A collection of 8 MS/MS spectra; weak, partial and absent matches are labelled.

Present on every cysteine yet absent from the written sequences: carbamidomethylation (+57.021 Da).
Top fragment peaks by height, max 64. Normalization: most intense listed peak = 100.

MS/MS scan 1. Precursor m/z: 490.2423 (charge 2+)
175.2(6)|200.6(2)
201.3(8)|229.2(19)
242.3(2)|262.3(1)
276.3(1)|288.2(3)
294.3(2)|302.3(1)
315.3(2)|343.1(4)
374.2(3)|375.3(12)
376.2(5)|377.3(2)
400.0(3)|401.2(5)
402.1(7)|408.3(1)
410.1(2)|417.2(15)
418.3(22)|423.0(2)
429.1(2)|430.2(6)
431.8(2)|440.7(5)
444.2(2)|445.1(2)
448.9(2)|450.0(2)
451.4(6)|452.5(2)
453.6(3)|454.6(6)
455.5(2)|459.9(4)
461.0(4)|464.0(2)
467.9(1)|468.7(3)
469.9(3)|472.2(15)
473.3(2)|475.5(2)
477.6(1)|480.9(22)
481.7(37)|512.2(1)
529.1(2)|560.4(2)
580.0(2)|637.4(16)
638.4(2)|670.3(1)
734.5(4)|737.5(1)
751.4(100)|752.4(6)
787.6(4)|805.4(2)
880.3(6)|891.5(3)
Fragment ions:
175.2: y_1
201.3: a_2
229.2: b_2
288.2: y_2
343.1: b_3
440.7: y_7^2
451.4: y_3
452.5: y_3 iso1
481.7: precursor-H2O^2
637.4: y_5
638.4: y_5 iso1
734.5: y_6-NH3
751.4: y_6
752.4: y_6 iso1
805.4: b_7
Rank 1: VENGEYLR, 99%
Error: -7.2 ppm | Intensity explained: 52% | Protein's organism: Oryza sativa | Measured neutral mass: 978.470 Da | Order not shown by the fragments: G4-E5

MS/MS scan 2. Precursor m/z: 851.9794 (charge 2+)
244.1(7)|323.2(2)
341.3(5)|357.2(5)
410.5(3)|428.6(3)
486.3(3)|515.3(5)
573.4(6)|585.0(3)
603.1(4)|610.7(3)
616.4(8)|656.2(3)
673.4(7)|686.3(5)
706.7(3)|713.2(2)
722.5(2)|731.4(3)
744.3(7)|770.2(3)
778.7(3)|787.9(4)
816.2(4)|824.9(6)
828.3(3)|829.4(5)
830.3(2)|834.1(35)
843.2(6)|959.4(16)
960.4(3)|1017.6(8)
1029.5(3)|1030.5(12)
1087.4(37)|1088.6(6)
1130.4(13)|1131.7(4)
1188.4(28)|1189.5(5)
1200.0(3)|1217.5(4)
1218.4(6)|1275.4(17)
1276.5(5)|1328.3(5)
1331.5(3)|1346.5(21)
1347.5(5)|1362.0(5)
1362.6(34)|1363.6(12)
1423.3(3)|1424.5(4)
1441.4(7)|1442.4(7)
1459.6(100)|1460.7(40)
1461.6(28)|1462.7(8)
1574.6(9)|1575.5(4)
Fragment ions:
244.1: y_2
323.2: b_3-H2O
357.2: y_3
486.3: y_4
616.4: b_6
656.2: b_7-NH3
686.3: y_6
731.4: y_14^2
744.3: b_8
787.9: y_15^2
828.3: y_7-H2O
829.4: a_9
959.4: y_8
960.4: y_8 iso1
1017.6: b_10
1030.5: y_9
1087.4: y_10
1088.6: y_10 iso1
1130.4: b_11
1188.4: y_11
1189.5: y_11 iso1
1217.5: b_12
1275.4: y_12
1276.5: y_12 iso1
1346.5: b_13
1347.5: b_13 iso1
1362.6: y_13
1363.6: y_13 iso1
1459.6: b_14
1460.7: b_14 iso1
1461.6: y_14
1462.7: y_14 iso1
1574.6: y_15
1575.5: y_15 iso1
Rank 1: KIVSSTGALCLSEIPK, 99%
Error: +6.3 ppm | Intensity explained: 75% | Protein's organism: Oryza sativa | Measured neutral mass: 1701.944 Da | Order not shown by the fragments: L9-C10, P15-K16

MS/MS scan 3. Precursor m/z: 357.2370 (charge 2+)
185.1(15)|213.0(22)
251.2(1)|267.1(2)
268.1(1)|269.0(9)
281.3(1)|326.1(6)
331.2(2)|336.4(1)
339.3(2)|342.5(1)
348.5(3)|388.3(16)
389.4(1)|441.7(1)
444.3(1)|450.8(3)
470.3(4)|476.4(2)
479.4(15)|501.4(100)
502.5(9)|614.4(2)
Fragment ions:
185.1: a_2
213.0: b_2
331.2: y_3
388.3: y_4
389.4: y_4 iso1
501.4: y_5
502.5: y_5 iso1
Rank 1: VILGGVR, 95%
Error: -0.2 ppm | Intensity explained: 75% | Measured neutral mass: 712.459 Da | Order not shown by the fragments: V1-I2, G5-R7

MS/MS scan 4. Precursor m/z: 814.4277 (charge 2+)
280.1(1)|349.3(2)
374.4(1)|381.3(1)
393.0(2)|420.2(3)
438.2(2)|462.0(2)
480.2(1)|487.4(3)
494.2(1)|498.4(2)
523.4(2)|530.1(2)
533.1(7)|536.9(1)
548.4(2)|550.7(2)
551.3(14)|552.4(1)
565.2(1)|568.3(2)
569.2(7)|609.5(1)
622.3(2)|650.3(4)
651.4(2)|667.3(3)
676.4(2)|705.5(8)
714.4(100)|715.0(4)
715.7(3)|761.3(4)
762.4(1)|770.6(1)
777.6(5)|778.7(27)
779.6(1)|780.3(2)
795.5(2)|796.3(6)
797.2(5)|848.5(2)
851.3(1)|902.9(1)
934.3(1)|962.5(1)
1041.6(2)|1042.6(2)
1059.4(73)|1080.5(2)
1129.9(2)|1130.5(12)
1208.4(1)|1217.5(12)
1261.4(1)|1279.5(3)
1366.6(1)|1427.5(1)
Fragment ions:
349.3: y_3
420.2: y_4
548.4: y_5
551.3: b_6-H2O
552.4: b_6-H2O iso1
569.2: b_6
676.4: y_6
714.4: y_14^2
848.5: y_8
1041.6: y_10-H2O
1042.6: y_10-H2O iso1
1059.4: y_10
1080.5: b_11
1130.5: y_11
1217.5: y_12
1279.5: b_13
Rank 1: SLPLSAPNATQQASSR, 99%
Error: +5.1 ppm | Intensity explained: 66% | Measured neutral mass: 1626.841 Da | Order not shown by the fragments: S1-L2, P3-L4, P7-N8, A9-T10, S14-R16

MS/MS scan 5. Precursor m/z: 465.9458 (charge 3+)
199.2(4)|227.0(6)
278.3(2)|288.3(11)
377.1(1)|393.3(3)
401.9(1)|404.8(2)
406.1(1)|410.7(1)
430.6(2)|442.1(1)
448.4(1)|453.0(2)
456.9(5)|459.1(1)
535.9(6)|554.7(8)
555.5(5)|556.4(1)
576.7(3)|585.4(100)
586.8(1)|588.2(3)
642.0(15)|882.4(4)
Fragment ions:
199.2: a_2
227.0: b_2
288.3: y_2
535.9: y_9^2
554.7: b_10^2
585.4: y_10^2
588.2: y_5
642.0: y_11^2
Rank 1: ILVRPTQGQDIR, 90%
Error: +11.6 ppm | Intensity explained: 81% | Protein's organism: Oryza sativa | Measured neutral mass: 1394.816 Da | Order not shown by the fragments: R4-Q7, G8-D10, I11-R12

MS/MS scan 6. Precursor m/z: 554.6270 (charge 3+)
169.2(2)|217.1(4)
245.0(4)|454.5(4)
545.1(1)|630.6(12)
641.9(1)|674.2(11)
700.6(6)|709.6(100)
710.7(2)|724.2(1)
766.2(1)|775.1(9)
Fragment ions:
217.1: a_2
245.0: b_2
630.6: y_11^2
674.2: y_12^2
709.6: y_13^2
766.2: y_6
775.1: y_14^2
Rank 1: IMASPPLADKYNSVR, 90%
Error: -0.9 ppm | Intensity explained: 89% | Protein's organism: Oryza sativa | Measured neutral mass: 1660.859 Da | Order not shown by the fragments: P5-D9, K10-R15

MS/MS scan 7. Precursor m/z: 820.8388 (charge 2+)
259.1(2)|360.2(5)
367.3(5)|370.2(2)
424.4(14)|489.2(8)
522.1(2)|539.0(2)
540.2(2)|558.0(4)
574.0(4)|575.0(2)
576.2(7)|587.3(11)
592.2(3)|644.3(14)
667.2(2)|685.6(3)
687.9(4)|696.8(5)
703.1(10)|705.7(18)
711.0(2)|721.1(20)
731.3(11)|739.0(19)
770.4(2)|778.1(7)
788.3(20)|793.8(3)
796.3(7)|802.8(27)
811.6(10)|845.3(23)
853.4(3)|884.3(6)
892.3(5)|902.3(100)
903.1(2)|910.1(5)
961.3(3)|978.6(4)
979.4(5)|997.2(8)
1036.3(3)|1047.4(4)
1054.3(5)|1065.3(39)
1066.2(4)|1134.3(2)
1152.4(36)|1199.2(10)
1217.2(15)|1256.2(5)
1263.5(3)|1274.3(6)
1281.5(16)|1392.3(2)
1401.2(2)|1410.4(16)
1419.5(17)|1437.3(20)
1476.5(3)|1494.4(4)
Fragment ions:
360.2: b_3
367.3: y_3
424.4: y_4
489.2: b_4
558.0: b_5-H2O
576.2: b_5
587.3: y_5
644.3: y_6
705.7: y_14^2
721.1: b_6-H2O
731.3: y_7
739.0: b_6
770.4: y_8-H2O
778.1: b_7-H2O
788.3: y_8
796.3: b_7
811.6: precursor-H2O^2
845.3: y_9
853.4: b_8
884.3: y_10-H2O
892.3: b_9-H2O
902.3: y_10
979.4: b_10-H2O
997.2: b_10
1036.3: b_11-H2O
1047.4: y_11-H2O
1054.3: b_11
1065.3: y_11
1066.2: y_11 iso1
1134.3: y_12-H2O
1152.4: y_12
1199.2: b_12-H2O
1217.2: b_12
1263.5: y_13-H2O
1274.3: b_13
1281.5: y_13
1410.4: y_14
1419.5: b_14-H2O
1437.3: b_14
1476.5: b_15-H2O
1494.4: b_15
Rank 1: TEEESYGGGSGYGYGK, 99%
Error: -0.5 ppm | Intensity explained: 84% | Protein's organism: Oryza sativa | Measured neutral mass: 1639.663 Da | Order not shown by the fragments: T1-E2

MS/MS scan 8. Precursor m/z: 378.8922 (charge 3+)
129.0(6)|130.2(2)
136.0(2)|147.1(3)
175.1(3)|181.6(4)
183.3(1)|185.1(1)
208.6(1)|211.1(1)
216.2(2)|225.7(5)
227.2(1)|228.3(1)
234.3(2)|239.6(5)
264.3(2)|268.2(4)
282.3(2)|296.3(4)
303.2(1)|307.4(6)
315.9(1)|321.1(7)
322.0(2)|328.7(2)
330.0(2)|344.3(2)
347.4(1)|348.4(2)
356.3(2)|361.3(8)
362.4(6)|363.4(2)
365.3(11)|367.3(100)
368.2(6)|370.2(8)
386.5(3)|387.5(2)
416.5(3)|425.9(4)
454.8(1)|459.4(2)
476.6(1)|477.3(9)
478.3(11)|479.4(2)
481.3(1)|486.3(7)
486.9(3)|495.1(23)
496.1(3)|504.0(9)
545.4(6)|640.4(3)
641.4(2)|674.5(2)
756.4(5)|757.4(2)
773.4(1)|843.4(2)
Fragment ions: no assignments
Rank 1: none found
Measured neutral mass: 1133.655 Da

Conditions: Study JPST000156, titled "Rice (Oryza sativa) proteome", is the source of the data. Species sampled: Oryza sativa. Protease for the digest: trypsin. The mass spectrometer used for acquisition was LTQ Orbitrap. Low-resolution MS/MS; allow 0.5 m/z on fragment masses.